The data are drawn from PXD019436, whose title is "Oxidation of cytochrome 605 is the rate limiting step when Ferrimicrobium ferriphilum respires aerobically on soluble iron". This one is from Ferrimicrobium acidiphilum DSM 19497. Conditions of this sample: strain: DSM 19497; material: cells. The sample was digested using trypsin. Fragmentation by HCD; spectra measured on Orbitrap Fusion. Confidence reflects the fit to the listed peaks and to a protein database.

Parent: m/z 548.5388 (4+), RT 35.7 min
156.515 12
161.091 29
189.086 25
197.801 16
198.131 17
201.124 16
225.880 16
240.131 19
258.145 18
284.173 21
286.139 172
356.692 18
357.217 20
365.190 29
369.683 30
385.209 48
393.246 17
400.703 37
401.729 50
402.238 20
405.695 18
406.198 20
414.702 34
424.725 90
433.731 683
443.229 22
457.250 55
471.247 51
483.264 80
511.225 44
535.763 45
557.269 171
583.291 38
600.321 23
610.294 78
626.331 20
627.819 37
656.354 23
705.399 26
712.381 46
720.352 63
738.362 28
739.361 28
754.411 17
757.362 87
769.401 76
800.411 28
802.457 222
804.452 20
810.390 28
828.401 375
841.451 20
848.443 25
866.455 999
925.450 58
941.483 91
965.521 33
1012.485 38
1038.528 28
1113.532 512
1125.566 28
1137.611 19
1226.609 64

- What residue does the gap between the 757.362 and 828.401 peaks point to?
  Measured gap 71.039 versus residue mass 71.037: a match to alanine (A).

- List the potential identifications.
  TSNAHVFAIGDIVPGPM[+15.9949]LAHK (confidence 99%)

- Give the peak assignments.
  161.091 a2+, 189.086 b2+, 284.173 y2+, 286.139 int(IGD), 356.692 y6++, 385.209 y7++, 401.729 y8-CH4SO++, 405.695 b8-H2O++, 414.702 b8++, 433.731 y8++, 471.247 b9++, 483.264 y9++, 511.225 b5+, 557.269 b11++, 583.291 int(PGPM[+15.9949]LA), 610.294 b6+, 705.399 y7-CH4SO+, 712.381 y6+, 757.362 b7+, 769.401 y7+, 802.457 y8-CH4SO+, 810.390 b8-H2O+, 828.401 b8+, 866.455 y8+, 941.483 b9+, 965.521 y9+, 1113.532 b11+, 1226.609 b12+

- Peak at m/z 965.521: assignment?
  Assignment for m/z 965.521: y9+, i.e. the last 9 residues (VPGPMLAHK), charge 1+.

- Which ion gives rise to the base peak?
  The identity of the m/z 866.455 peak is y8+: the last 8 residues (PGPMLAHK), charge 1+.

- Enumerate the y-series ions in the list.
  y2, y6, y7, y8 and y9.

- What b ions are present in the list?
  b2, b5, b6, b7, b8, b9, b11 and b12.